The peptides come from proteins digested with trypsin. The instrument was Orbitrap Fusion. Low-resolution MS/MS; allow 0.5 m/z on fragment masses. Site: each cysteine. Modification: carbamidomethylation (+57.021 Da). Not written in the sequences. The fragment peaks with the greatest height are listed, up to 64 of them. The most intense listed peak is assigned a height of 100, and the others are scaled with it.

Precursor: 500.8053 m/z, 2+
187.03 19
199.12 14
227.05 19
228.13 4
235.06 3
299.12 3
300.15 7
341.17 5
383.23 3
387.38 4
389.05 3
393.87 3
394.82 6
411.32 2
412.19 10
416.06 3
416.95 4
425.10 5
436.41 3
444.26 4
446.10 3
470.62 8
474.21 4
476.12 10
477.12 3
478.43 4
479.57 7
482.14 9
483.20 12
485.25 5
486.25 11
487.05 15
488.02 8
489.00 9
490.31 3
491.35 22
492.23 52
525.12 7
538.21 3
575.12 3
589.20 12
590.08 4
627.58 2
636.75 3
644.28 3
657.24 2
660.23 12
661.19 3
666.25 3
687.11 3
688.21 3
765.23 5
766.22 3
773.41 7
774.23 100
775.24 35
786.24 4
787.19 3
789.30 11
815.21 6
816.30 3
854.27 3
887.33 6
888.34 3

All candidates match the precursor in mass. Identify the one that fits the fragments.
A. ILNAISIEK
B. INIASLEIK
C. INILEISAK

ILNAISIEK, choice A. Matched b and y ions stand at 13 for A, 11 for B and 8 for C.

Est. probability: 99%
Fragment assignments: 774.23 y7; 775.24 y7 M+1; 227.05 b2; 199.12 a2; 589.20 y5; 660.23 y6; 476.12 y4; 412.19 b4; 525.12 b5; 887.33 y8; 341.17 b3; 590.08 y5 M+1; 389.05 y3; 661.19 y6 M+1; 854.27 b8; 477.12 y4 M+1; 888.34 y8 M+1